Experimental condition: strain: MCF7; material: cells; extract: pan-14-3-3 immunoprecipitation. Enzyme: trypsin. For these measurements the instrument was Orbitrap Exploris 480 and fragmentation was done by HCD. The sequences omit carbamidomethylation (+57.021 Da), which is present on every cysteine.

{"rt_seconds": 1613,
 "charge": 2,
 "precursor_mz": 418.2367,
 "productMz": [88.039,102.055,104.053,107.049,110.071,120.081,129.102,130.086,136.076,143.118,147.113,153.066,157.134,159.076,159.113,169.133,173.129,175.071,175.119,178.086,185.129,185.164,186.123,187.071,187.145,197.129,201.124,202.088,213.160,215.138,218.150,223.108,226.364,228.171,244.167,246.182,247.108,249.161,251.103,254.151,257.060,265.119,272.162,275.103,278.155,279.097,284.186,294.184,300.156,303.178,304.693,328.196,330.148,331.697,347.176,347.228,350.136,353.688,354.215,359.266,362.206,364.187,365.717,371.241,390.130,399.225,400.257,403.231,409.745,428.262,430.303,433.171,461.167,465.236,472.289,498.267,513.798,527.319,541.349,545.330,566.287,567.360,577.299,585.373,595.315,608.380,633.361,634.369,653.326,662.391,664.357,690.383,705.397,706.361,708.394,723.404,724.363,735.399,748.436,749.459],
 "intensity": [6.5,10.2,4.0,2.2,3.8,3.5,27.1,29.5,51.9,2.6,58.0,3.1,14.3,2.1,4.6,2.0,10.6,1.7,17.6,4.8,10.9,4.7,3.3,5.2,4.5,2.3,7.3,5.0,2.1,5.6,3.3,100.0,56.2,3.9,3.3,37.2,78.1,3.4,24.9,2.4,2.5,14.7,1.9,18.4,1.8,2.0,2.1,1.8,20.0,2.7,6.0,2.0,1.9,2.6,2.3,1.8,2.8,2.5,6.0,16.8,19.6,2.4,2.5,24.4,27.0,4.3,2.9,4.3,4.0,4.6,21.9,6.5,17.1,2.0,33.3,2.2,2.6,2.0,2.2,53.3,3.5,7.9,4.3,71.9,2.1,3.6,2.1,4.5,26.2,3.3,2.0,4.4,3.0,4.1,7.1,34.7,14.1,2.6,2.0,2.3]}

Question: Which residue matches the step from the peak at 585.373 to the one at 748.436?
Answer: The two peaks differ by 163.063; this matches tyrosine (Y), residue mass 163.063.

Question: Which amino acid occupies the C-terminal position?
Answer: R, arginine.

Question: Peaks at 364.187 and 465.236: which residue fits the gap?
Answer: The interval measures 101.049 and matches threonine (T), residue mass 101.048.

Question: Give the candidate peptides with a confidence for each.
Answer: SYLTPVR
Chance of being right: 0.99

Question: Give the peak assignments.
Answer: 223.11 [a_2] | 585.37 [y_5] | 136.08 [Y immonium] | 472.29 [y_4] | 251.10 [b_2] | 371.24 [y_3] | 175.12 [y_1] | 567.36 [y_5-H2O] | 354.22 [y_3-NH3] | 365.72 [y_6-H2O²⁺] | 364.19 [b_3] | 284.19 [y_5-H2O²⁺] | 748.44 [y_6] | 465.24 [b_4]
Another precursor seems to contribute: LASYLDR, charge 2, m/z 419.23; its peaks: 185.13 [b_2] | 272.16 [b_3] | 403.23 [y_3] | 653.33 [y_5] | 724.36 [y_6]